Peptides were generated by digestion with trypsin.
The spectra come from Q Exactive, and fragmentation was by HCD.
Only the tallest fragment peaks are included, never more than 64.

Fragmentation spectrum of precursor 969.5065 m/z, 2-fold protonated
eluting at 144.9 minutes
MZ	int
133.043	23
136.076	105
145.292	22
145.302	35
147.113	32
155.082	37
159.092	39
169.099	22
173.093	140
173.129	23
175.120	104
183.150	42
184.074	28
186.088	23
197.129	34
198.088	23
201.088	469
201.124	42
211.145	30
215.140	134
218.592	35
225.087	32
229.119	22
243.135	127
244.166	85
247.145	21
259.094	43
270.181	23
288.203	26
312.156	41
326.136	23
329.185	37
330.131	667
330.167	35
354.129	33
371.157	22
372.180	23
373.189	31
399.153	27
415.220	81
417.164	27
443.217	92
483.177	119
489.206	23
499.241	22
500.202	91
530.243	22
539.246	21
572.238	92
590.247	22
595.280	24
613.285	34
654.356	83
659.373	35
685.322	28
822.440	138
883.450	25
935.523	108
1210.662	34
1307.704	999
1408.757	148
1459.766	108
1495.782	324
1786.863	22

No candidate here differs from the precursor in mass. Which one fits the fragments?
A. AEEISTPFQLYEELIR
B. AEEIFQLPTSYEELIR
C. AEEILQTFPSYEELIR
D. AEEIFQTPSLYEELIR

Choice A, AEEISTPFQLYEELIR. For the b and y ions, the match counts are 14 for A, 8 for B, 8 for C and 9 for D.

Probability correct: 99%
Marked peaks:
136.076	imm Y
173.093	a2
173.129	IS-CO internal
175.120	y1
201.088	b2
201.124	IS internal
215.140	EI-CO internal
243.135	EI internal
259.094	EE internal
288.203	y2
312.156	EIS-H2O internal
330.131	b3
330.167	EIS internal
372.180	EEI internal
373.189	PFQ internal
415.220	a4
443.217	b4
530.243	b5
613.285	b6-H2O
654.356	y10^2
659.373	y5
822.440	y6
935.523	y7
1210.662	y9
1307.704	y10
1408.757	y11
1495.782	y12